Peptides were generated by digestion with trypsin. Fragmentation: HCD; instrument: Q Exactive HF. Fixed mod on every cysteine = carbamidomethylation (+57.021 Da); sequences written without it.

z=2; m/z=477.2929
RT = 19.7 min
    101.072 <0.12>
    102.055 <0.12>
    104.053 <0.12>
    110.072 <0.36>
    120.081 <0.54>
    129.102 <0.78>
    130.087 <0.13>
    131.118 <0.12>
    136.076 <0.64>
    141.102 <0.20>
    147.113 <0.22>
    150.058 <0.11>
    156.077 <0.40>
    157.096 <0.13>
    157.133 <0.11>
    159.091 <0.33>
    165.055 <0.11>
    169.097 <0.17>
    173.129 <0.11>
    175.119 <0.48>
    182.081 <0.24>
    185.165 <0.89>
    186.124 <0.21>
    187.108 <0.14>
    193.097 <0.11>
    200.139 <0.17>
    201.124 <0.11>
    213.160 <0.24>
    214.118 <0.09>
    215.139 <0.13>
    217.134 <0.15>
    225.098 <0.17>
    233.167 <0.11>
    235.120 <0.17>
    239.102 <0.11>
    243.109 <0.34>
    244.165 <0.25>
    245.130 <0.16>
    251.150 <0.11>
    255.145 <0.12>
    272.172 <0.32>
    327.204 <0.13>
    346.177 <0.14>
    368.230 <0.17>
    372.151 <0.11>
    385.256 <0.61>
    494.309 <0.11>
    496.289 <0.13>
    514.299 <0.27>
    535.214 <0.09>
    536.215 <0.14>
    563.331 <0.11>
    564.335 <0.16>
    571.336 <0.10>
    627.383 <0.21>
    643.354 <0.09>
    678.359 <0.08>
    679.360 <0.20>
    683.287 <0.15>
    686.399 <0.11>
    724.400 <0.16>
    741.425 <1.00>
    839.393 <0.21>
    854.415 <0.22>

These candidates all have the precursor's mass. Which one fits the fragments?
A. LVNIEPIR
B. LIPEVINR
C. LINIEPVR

The answer is LVNIEPIR, option A.

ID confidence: 0.99
Fragment annotation:
immonium E: 102.055
y1: 175.119
a2: 185.165
b2: 213.160
b3: 327.204
y3-NH3: 368.230
y3: 385.256
y4-H2O: 496.289
y4: 514.299
y5: 627.383
y6-NH3: 724.400
y6: 741.425